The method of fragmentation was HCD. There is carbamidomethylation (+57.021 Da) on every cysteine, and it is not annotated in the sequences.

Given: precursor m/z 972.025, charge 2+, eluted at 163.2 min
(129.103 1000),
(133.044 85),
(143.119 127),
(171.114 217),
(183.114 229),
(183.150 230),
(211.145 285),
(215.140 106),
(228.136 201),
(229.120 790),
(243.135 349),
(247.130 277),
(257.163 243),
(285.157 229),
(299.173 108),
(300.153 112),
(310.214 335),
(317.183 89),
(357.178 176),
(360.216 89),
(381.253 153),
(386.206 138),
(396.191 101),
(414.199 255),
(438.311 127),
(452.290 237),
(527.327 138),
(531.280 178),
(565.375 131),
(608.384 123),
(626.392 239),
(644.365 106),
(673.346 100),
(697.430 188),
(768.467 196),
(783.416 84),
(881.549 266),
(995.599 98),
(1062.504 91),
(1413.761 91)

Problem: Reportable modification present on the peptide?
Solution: No, none.

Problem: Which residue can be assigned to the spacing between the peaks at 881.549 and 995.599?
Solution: Gap 114.050: asparagine (N), residue mass 114.043.

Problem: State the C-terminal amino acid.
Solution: Valine (V)

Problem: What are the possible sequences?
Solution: STKPIVAAINGSCLGGGLEV
Match confidence: firm

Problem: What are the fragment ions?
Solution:
  229.120 y2-H2O
  310.214 internal-PIV
  247.130 y2
  881.549 b9
  626.392 b6
  452.290 internal-PIVAA
  285.157 internal-ING
  228.136 internal-LGG
  768.467 b8
  697.430 b7
  531.280 y6
  357.178 internal-GGLE
  381.253 internal-PIVA
  527.327 b5
  565.375 internal-PIVAAI
  438.311 internal-KPIV
  608.384 b6-H2O
  300.153 b3-NH3
  299.173 b3-H2O
  644.365 y7
  995.599 b10
  1062.504 y11
  317.183 b3
  360.216 y3
  133.044 imm C(cam)
  783.416 b17-H2O^2

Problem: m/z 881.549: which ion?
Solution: At m/z 881.549 the ion is b9, which denotes the first 9 residues (STKPIVAAI), charge 1+.

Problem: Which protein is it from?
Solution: Trifunctional enzyme subunit alpha, mitochondrial (HADHA, P40939), residues 133 to 152.

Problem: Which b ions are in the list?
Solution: b3, b5, b6, b7, b8, b9 and b10.